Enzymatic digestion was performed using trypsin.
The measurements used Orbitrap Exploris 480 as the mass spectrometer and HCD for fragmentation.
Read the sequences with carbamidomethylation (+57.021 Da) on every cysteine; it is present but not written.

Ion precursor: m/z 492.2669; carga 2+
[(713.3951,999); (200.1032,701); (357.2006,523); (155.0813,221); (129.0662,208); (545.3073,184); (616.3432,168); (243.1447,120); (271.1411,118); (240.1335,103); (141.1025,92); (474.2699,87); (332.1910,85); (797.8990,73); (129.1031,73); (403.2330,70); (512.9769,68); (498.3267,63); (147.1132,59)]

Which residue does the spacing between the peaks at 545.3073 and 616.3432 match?
Here the gap is 71.0359, a match for alanine (A) with its residue mass of 71.0371.

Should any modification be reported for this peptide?
No reportable modification.

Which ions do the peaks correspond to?
147.1132: y1+; 332.1910: y4+; 403.2330: y5+; 474.2699: y6+; 545.3073: y7+; 616.3432: y8+; 713.3951: y9+; 357.2006: y9++; 129.0662: b2+; 200.1032: b3+; 271.1411: b4+; 129.1031: y1-H2O+; 243.1447: a4+; 240.1335: int(AAP)

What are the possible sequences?
GAAAPAAAAGGAK
Chance of being right: 99%
Other possibilities: none